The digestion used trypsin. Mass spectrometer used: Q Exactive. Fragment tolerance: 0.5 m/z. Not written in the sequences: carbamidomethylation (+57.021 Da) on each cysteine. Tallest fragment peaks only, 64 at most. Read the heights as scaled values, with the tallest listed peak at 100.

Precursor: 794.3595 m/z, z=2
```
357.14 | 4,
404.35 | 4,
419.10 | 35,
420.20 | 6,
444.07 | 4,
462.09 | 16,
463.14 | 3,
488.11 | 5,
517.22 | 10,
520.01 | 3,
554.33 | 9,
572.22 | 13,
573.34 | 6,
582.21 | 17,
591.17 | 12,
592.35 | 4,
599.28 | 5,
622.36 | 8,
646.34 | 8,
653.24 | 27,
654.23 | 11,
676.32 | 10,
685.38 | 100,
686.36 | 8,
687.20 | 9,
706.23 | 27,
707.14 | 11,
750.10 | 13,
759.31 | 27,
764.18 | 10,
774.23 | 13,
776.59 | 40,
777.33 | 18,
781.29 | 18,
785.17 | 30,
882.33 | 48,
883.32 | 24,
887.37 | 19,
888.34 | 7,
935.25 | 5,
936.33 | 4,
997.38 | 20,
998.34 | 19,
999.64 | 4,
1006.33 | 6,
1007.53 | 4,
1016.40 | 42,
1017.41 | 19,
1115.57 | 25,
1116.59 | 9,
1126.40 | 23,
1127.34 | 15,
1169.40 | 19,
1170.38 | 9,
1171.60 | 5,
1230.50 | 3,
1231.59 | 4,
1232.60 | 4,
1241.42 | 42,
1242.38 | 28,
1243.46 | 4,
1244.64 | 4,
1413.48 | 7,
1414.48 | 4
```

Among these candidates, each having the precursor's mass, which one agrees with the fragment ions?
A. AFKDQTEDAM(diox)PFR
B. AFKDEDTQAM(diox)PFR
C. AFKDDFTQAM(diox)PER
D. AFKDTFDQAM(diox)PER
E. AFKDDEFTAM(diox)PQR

Answer: B

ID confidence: 90%
Peaks accounted for: 419.10 = y3, 420.20 = y3 iso1, 444.07 = b4-H2O, 462.09 = b4, 463.14 = b4 iso1, 582.21 = y4, 591.17 = b5, 592.35 = b5 iso1, 653.24 = y5, 654.23 = y5 iso1, 676.32 = y11-H2O^2+, 685.38 = y11^2+, 706.23 = b6, 707.14 = b6 iso1, 759.31 = y12^2+, 764.18 = y6-NH3, 781.29 = y6, 785.17 = precursor-H2O^2+, 882.33 = y7, 883.32 = y7 iso1, 935.25 = b8, 936.33 = b8 iso1, 997.38 = y8, 1006.33 = b9, 1126.40 = y9, 1127.34 = y9 iso1, 1169.40 = b10, 1170.38 = b10 iso1, 1241.42 = y10, 1242.38 = y10 iso1, 1413.48 = b12, 1414.48 = b12 iso1